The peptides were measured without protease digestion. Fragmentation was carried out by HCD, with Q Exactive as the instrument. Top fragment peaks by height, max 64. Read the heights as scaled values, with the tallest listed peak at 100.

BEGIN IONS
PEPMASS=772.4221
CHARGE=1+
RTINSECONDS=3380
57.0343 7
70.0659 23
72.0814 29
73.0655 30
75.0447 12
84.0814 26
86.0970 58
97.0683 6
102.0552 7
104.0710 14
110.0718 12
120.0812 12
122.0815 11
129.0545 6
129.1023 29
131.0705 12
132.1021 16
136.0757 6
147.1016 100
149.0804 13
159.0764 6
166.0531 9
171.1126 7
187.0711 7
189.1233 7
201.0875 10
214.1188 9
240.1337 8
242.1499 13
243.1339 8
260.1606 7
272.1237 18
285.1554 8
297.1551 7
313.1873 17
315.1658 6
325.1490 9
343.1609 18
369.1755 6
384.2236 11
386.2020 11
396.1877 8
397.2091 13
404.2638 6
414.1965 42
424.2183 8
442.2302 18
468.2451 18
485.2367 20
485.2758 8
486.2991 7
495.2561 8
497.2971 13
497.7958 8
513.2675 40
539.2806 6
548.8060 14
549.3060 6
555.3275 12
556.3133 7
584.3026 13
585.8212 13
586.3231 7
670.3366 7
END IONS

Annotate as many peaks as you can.
132.1021 = y1; 189.1233 = y2; 260.1606 = y3; 201.0875 = b2; 272.1237 = b3; 343.1609 = b4; 414.1965 = b5; 513.2675 = b6; 584.3026 = b7; 171.1126 = y2-18; 242.1499 = y3-18; 325.1490 = b4-18; 396.1877 = b5-18; 495.2561 = b6-18; 315.1658 = a4; 386.2020 = a5; 214.1188 = internal AAA; 313.1873 = internal AAAV; 72.0814 = imm V; 86.0970 = imm L/I; 102.0552 = imm E

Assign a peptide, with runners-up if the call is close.
- AEAAAVAGL, good

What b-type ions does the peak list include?
b2, b3, b4, b5, b6 and b7.